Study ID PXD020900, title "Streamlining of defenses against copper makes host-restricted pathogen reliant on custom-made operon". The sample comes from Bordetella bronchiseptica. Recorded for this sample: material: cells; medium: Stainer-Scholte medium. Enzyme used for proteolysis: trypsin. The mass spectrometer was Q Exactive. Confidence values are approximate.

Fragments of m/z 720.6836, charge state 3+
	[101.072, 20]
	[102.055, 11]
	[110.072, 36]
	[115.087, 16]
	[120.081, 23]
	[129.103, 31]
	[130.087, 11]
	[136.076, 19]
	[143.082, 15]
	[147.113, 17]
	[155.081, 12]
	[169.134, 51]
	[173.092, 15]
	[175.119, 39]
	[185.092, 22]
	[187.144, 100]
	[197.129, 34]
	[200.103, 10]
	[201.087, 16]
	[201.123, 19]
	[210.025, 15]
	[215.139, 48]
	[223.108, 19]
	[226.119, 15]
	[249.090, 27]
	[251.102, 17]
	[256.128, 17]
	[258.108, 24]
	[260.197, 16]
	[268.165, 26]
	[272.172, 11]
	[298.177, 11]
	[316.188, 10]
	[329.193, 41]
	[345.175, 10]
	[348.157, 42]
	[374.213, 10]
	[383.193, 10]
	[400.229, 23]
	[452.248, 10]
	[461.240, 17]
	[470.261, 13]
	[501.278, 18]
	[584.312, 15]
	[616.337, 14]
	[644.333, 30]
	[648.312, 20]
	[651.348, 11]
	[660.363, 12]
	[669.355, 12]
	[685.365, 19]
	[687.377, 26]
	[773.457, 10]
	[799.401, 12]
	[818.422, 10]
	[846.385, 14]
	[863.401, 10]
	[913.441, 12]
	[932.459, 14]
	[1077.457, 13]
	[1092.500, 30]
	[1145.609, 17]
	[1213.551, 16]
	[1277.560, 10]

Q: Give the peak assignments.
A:
175.119,y1 +R
272.172,y2 +P
329.193,y3 +G
400.229,y4 +A
501.278,y5 +T
648.312,y6 +M[Oxidation]
863.401,y8 +NT
1277.560,y12
215.139,b2 +TL
316.188,b3 +T
616.337,b7
687.377,b8 +A
584.312,y6-CH4SO
685.365,y7-CH4SO
846.385,y8-NH3
1213.551,y12-CH4SO
197.129,b2-H2O
298.177,b3-H2O
470.261,b5-H2O
669.355,b8-H2O
187.144,a2
200.103,int AAG
226.119,int GAP
268.165,int APV
345.175,int TTAA
383.193,int PVAD

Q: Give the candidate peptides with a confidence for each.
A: TLTTAAGAPVADNNNTM[Oxidation]TAGPR
Certainty: 0.99

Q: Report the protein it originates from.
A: Catalase (katA, P0A324), residues 8 to 29.

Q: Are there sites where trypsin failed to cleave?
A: Missed sites: 0.

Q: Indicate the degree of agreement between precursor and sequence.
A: The error is +0.6 ppm relative to the theoretical m/z of 720.6832.

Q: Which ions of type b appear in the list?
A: b2, b3, b7 and b8.